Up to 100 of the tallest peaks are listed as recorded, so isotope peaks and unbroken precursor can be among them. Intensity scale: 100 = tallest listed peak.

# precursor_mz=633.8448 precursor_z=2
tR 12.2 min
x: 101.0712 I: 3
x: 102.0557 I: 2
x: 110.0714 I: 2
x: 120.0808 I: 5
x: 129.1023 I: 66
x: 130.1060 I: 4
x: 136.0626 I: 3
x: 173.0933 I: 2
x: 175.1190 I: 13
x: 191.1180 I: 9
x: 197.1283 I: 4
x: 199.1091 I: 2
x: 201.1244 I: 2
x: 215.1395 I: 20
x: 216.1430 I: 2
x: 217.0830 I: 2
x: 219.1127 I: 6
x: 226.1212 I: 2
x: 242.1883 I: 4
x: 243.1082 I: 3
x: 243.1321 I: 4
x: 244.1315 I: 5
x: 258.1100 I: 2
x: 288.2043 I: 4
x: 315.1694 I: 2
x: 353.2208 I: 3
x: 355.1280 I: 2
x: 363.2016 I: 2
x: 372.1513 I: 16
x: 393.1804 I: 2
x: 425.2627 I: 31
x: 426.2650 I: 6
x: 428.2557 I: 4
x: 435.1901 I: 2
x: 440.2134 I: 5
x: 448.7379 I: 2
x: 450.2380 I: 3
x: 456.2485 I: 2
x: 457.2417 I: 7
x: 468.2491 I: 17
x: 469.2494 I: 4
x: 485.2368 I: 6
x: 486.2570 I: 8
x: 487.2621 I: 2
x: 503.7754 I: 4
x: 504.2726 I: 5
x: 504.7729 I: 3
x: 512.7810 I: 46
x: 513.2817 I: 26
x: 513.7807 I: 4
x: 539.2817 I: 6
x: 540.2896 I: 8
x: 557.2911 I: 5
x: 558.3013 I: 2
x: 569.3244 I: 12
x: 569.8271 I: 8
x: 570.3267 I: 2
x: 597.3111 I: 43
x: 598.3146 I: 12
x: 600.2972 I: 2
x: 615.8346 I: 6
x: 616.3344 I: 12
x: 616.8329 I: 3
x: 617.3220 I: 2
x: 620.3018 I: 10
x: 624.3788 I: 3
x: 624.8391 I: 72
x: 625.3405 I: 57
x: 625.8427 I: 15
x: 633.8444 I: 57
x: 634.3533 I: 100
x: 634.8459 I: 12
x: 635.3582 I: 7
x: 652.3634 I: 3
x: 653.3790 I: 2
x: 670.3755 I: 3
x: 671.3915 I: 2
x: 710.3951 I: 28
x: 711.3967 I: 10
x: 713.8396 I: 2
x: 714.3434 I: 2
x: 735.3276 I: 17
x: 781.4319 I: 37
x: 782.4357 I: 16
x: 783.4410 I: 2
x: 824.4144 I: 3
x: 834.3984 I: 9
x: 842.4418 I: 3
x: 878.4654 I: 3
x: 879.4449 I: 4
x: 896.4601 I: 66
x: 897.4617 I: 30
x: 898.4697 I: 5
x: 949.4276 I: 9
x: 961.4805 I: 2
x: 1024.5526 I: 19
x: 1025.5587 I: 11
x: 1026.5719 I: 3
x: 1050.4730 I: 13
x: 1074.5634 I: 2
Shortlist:
1) ELKDALGDHIR [firm]
Modifications: none
Elemental formula: C54H91N17O18
Precursor error: +1.8 ppm
Backbone bonds with an ion: 10 of 10
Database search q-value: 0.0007
Protein match: Adenylosuccinate synthetase (purA, A0A1M6D4E7)
Protein positions: 280-290
Cleavage: one end was not made by the enzyme
Fragment annotation:
a_1	102.0557
imm. H	110.0714
y_1	175.1190
a_2	215.1395
a_2 13C	216.1430
int. LK	242.1883
b_2	243.1321
int. KD	244.1315
y_2	288.2043
int. KDA	315.1694
b_3-H2O	353.2208
y_3	425.2627
y_3 13C	426.2650
y_8 2+	448.7379
b_4-H2O	468.2491
b_4-H2O 13C	469.2494
b_4	486.2570
b_4 13C	487.2621
y_9-H2O 2+	503.7754
y_9-NH3 2+	504.2726
y_9-NH3 2+ 13C	504.7729
y_9 2+	512.7810
y_9 2+ 13C	513.2817
y_9 2+ 13C2	513.7807
b_5-H2O	539.2817
y_4	540.2896
b_5	557.2911
y_10 2+	569.3244
y_10 2+ 13C	569.8271
y_10 2+ 13C2	570.3267
y_5	597.3111
y_5 13C	598.3146
precursor-H2O 2+	624.8391
precursor-H2O 2+ 13C	625.3405
precursor-H2O 2+ 13C2	625.8427
precursor 2+	633.8444
b_6-H2O	652.3634
b_6	670.3755
y_6	710.3951
y_6 13C	711.3967
y_7	781.4319
y_7 13C	782.4357
y_7 13C2	783.4410
b_8-H2O	824.4144
y_8	896.4601
y_8 13C	897.4617
y_8 13C2	898.4697
b_9-H2O	961.4805
y_9	1024.5526
y_9 13C	1025.5587
b_10-H2O	1074.5634

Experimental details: The proteins were cleaved with trypsin. MS/MS on Orbitrap Exploris 480, fragmentation by HCD.